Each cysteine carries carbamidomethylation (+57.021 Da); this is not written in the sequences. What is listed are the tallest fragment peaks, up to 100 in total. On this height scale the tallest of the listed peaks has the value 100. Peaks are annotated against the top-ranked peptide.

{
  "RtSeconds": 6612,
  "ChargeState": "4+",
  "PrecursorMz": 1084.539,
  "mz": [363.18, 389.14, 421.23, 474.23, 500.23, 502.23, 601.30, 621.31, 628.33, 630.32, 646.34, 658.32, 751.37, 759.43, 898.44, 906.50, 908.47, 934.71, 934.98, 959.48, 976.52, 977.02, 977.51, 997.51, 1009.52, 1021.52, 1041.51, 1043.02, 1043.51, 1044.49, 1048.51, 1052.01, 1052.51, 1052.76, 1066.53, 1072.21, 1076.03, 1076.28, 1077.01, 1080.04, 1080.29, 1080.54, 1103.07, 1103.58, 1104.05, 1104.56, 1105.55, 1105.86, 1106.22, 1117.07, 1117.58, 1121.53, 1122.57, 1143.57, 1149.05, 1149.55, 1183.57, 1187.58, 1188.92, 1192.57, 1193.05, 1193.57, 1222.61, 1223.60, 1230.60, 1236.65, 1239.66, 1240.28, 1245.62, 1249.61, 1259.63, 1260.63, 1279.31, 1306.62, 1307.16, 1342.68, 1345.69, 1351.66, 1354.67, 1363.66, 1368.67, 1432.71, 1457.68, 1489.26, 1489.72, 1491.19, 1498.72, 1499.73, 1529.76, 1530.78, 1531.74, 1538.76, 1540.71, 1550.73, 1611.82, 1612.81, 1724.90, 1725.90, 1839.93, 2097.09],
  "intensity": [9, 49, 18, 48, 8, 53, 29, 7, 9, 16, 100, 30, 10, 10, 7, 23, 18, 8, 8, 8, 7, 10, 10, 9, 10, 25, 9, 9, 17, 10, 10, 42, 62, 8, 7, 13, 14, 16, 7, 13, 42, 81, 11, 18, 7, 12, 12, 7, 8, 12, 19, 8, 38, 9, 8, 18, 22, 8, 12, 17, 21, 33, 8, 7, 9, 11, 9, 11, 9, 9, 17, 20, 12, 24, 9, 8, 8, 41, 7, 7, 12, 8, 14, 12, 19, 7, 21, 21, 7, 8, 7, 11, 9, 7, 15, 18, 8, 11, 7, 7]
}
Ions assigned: int. PQH = 363.18, b3 = 389.14, y3 = 421.23, a4 = 474.23, int. PQHH = 500.23, b4 = 502.23, b5 = 601.30, y10-H2O²⁺ = 621.31, y10²⁺ = 630.32, y5 = 646.34, b6 = 658.32, y6 = 759.43, y7 = 906.50, b8 = 908.47, b17²⁺ = 976.52, b17²⁺ isotope = 977.02, y8 = 1021.52, y18-NH3²⁺ = 1043.51, y18²⁺ = 1052.01, y18²⁺ isotope = 1052.51, p-H2O⁴⁺ = 1080.04, p-NH3⁴⁺ = 1080.29, p-NH3⁴⁺ isotope = 1080.54, y9-H2O = 1104.56, b30³⁺ = 1105.55, b20²⁺ = 1117.07, b20²⁺ isotope = 1117.58, y9 = 1122.57, y20²⁺ = 1149.05, y20²⁺ isotope = 1149.55, y31³⁺ = 1188.92, y21²⁺ = 1192.57, b33³⁺ = 1230.60, b11 = 1236.65, y33³⁺ = 1245.62, y10 = 1259.63, y10 isotope = 1260.63, b12 = 1351.66, b13 = 1498.72, b13 isotope = 1499.73, y13 = 1529.76, y13 isotope = 1530.78, b28²⁺ = 1538.76, b14 = 1611.82, b14 isotope = 1612.81, b15 = 1724.90, b15 isotope = 1725.90
ID: [Gln->pyro-Glu]-QYNIVGLHTNIDFLLNLSGHPEFEAGNVHTDFIPQHHK
Conf.: 0.99
Close rivals: none
Modifications: cyclisation to pyroglutamate on the N-terminus; Formula: C198H288N54O57; Organism: Homo sapiens; Precursor neutral mass: 4334.127 Da

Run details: Organism(s): Homo sapiens. Experimental condition: strain: SNU175. Proteins were proteolysed with trypsin. Fragmentation mode: HCD.